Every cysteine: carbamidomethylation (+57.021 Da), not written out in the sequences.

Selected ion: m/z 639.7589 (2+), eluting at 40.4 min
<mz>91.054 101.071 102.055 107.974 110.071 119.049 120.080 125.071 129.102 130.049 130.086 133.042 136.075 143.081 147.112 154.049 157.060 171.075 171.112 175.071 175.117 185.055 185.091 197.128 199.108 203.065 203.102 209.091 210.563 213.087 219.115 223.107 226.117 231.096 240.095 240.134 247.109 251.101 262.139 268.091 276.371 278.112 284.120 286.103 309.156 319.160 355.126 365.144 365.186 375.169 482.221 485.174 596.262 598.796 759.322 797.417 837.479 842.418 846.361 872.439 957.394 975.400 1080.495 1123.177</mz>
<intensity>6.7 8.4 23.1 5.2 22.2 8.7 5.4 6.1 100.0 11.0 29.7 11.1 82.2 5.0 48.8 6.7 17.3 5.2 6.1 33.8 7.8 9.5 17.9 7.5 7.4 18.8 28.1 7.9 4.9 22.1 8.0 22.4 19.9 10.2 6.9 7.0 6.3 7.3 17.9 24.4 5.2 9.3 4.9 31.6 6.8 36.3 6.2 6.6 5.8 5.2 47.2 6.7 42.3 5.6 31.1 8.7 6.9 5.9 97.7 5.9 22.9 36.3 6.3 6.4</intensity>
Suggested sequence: DSTESYNYGDK
Match confidence: confident
Chemical formula: C53H75N13O24 | Precursor error: -1.2 ppm | Explained intensity: 71% | Bond coverage: 9 of 10 | Protein match: lysophospholipase (MEDL_19568, A0A8S3REG6) | Precursor neutral mass: 1277.503 Da | Residues the ladder does not order: D1-S2
Annotated peaks: imm(E) at 102.055, y1-H2O at 129.102, y1-NH3 at 130.086, imm(Y) at 136.075, y1 at 147.112, a2 at 175.071, b2-H2O at 185.055, b2 at 203.065, int(TE-CO) at 203.102, int(TE-H2O) at 213.087, int(SY-CO) at 223.107, int(TE) at 231.096, int(SY) at 251.101, y2 at 262.139, int(YN) at 278.112, b3-H2O at 286.103, y3 at 319.160, int(SYN) at 365.144, y4 at 482.221, y5 at 596.262, y6 at 759.322, y7 at 846.361, y8-H2O at 957.394, y8 at 975.400

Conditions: Source organism: Mytilus edulis. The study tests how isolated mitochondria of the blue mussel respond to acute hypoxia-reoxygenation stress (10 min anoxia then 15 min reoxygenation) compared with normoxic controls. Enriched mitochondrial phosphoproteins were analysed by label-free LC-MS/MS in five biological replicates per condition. Sample details: material: digestive gland mitochondria; extract: phosphoprotein enrichment; treatment: normoxic control. Enzyme used for proteolysis: trypsin. The mass spectrometer was Q Exactive.